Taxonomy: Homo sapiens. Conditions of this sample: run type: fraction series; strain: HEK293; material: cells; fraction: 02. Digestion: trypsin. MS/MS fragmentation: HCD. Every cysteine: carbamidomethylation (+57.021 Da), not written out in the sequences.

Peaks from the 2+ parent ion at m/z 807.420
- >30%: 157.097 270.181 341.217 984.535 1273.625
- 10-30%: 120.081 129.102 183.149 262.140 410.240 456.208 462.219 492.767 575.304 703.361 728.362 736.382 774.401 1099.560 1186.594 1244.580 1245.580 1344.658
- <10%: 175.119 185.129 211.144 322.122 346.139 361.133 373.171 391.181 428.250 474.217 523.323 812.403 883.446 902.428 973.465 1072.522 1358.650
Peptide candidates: {"[Carbamyl]-LLASSDPLAQIAEDK": 0.99}
Monoisotopic mass: 1612.8308 Da | Share of listed intensity explained: 79% | Backbone bonds with an ion: 12 of 14 | From protein: Mannose-6-phosphate isomerase (MPI, P34949) | Neutral mass: 1612.825 Da
Annotation:
262.140 → y2
391.181 → y3
462.219 → y4
575.304 → y5
703.361 → y6
774.401 → y7
984.535 → y9
492.767 → y9²⁺
1099.560 → y10
1186.594 → y11
1273.625 → y12
1344.658 → y13
157.097 → b1
270.181 → b2
341.217 → b3
428.250 → b4
373.171 → y3-H2O
410.240 → b4-H2O
129.102 → a1
183.149 → internal PL-CO
185.129 → internal LA
211.144 → internal PL
361.133 → internal ASSD
523.323 → internal PLAQI